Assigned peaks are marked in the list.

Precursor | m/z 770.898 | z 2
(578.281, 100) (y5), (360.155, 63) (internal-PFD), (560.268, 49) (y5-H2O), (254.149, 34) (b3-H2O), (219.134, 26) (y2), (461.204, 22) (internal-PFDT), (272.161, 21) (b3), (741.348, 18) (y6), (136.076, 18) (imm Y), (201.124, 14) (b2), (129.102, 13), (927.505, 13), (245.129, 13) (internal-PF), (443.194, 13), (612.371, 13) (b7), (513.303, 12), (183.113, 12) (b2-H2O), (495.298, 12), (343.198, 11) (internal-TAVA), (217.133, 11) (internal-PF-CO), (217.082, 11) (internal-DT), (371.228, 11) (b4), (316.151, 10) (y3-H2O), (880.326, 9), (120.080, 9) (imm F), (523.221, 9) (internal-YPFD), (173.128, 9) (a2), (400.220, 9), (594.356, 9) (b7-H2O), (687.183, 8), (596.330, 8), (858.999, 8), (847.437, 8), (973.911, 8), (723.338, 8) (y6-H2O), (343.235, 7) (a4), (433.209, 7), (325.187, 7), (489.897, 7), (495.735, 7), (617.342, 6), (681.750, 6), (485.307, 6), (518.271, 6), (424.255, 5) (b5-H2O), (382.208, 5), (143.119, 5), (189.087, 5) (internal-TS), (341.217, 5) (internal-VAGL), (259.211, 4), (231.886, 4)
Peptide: VTAVAGLTSYPFDTV
Match confidence: very high
Other possibilities: nothing close
Molecular formula: C71H109N15O23 | Theoretical neutral mass: 1539.7821 Da | Backbone bonds with an ion: 7 of 14 | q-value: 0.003 | Protein: ADP/ATP translocase 2 (SLC25A5, P05141) | Measured neutral mass: 1539.781 Da | Order taken from the database: V1-T2, A5-L7, T8-S9, P11-D13, T14-V15

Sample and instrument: Sample organism: Homo sapiens. The study identifies influenza B virus peptides presented by HLA-B*07:02, -B*08:01 and -B*35:01, using C1R B-lymphoblastoid cells transfected with each allele, infected with influenza B or left uninfected, and profiling HLA class I immunopeptidomes. This deposit holds the uninfected C1R.B*07:02 and C1R.B*35:01 samples, each split into 9 peptide fraction pools. Sample details: strain: C1R.B*07:02; material: B-lymphoblastoid cells; genotype: transfected with HLA-B*07:02; treatment: uninfected; extract: HLA class I peptides immunopurified with W6/32 antibody; fraction: pool 8. Take into account that no protease digestion was applied to these peptides. The experiment used Q Exactive as its mass spectrometer.